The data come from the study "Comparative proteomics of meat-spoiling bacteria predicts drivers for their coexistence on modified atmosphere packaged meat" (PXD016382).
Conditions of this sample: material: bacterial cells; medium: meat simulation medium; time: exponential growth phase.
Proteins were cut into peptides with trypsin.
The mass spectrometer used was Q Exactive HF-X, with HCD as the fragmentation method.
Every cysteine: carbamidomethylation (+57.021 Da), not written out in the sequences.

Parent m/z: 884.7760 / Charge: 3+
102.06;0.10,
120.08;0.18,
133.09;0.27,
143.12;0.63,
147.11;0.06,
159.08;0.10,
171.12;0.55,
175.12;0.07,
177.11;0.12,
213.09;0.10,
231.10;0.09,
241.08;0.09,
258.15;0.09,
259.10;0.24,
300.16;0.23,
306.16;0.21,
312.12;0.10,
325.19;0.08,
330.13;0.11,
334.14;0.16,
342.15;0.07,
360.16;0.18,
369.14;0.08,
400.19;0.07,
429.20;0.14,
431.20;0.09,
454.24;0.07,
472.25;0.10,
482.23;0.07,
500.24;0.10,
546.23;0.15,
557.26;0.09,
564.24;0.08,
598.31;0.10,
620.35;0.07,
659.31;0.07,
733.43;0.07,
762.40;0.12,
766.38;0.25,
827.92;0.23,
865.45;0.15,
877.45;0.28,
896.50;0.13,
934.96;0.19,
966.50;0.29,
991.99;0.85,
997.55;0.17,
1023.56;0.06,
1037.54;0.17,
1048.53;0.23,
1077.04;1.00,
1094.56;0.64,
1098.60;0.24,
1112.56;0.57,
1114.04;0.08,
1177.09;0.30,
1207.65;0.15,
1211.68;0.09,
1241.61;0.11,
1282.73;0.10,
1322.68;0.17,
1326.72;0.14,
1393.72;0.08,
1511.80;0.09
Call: GLEEAGINDVMTQVGDRYVVAEMR (99%)
Modifications: none
Chemical formula: C111H182N32O39S2
Theoretical neutral mass: 2651.2683 Da
Intensity explained: 61%
From protein: Phosphoglucosamine mutase (glmM, A0A1D2JTH2)
Residues: 295-318
Organism: Brochothrix thermosphacta
Neutral mass: 2651.306 Da
Peak labels: 1077.04 is y19++ | 991.99 is y17++ | 143.12 is a2 | 1112.56 is y20++ | 171.12 is b2 | 1177.09 is y21++ | 877.45 is y15++ | 766.38 is b8-H2O | 259.10 is int. EE | 1048.53 is y18++ | 827.92 is y14++ | 300.16 is b3 | 306.16 is y2 | 934.96 is y16++ | 429.20 is b4 | 762.40 is y13++ | 330.13 is int. EEA | 1241.61 is y22++ | 102.06 is E immonium | 500.24 is b5 | 472.25 is a5 | 312.12 is int. EEA-H2O | 598.31 is y10++ | 241.08 is int. EE-H2O | 431.20 is int. VAEM | 557.26 is b6 | 231.10 is int. EE-CO | 175.12 is y1 | 482.23 is b5-H2O | 400.19 is int. GIND | 1023.56 is y8
Probable co-eluting peptide: SAVGQDLTTYITFAGPK, 2+, precursor 884.97. Ions: 147.11 is y1 | 159.08 is b2 | 258.15 is b3 | 620.35 is y6 | 733.43 is y7 | 896.50 is y8 | 997.55 is y9 | 1098.60 is y10 | 1211.68 is y11 | 1326.72 is y12 | 1511.80 is y14